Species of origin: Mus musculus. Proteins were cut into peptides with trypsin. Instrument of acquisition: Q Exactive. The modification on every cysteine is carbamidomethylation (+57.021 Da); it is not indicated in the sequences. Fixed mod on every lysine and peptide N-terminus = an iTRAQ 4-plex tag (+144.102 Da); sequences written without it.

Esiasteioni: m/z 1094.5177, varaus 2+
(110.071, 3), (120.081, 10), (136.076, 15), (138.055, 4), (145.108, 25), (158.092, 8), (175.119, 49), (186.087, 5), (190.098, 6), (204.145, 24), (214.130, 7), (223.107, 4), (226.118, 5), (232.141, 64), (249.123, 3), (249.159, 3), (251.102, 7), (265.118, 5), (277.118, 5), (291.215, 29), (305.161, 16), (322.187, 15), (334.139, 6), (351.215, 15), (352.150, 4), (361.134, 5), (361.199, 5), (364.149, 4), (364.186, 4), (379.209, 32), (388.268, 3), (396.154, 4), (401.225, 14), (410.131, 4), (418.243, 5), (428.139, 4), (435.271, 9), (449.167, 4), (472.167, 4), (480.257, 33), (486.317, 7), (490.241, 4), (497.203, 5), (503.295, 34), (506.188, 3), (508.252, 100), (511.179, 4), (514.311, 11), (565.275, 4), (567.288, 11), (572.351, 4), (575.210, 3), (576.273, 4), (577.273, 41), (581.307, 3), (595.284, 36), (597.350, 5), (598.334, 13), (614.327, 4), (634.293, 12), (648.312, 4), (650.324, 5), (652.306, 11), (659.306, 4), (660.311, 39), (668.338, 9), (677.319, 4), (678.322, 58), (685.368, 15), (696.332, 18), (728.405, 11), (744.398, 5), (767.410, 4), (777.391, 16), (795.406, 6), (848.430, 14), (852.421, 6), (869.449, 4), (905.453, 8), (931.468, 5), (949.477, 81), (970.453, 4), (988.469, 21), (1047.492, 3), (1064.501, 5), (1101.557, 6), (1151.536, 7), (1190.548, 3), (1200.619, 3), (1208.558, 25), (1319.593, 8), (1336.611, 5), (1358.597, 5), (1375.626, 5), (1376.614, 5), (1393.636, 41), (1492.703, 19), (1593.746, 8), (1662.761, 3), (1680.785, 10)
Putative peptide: SFESTVGQGSDTYSYIFR
Confidence in the match: 99%
Modifications: only the fixed ones | Calculated mass: 2187.0242 Da | Precursor neutral mass: 2187.021 Da | Order taken from the database: none
Annotation: {"175.119": "y1", "322.187": "y2", "435.271": "y3", "598.334": "y4", "685.368": "y5", "848.430": "y6", "949.477": "y7", "1064.501": "y8", "1151.536": "y9", "576.273": "y9^2", "1208.558": "y10", "1336.611": "y11", "1393.636": "y12", "1492.703": "y13", "1593.746": "y14", "1680.785": "y15", "232.141": "b1", "379.209": "b2", "508.252": "b3", "595.284": "b4", "696.332": "b5", "795.406": "b6", "852.421": "b7", "158.092": "y1-NH3", "305.161": "y2-NH3", "418.243": "y3-NH3", "581.307": "y4-NH3", "668.338": "y5-NH3", "931.468": "y7-H2O", "1190.548": "y10-H2O", "1319.593": "y11-NH3", "1375.626": "y12-H2O", "1376.614": "y12-NH3", "1662.761": "y15-H2O", "361.199": "b2-H2O", "490.241": "b3-H2O", "577.273": "b4-H2O", "678.322": "b5-H2O", "777.391": "b6-H2O", "204.145": "a1", "351.215": "a2", "480.257": "a3", "567.288": "a4", "767.410": "a6", "186.087": "internal GQ", "223.107": "internal YS-CO", "249.123": "internal FE-CO", "251.102": "internal YS", "265.118": "internal TY", "277.118": "internal FE", "334.139": "internal TYS-H2O", "352.150": "internal TYS", "361.134": "internal GSDT", "364.149": "internal FES", "364.186": "internal SYI", "120.081": "imm F", "136.076": "imm Y", "145.108": "tag ion"}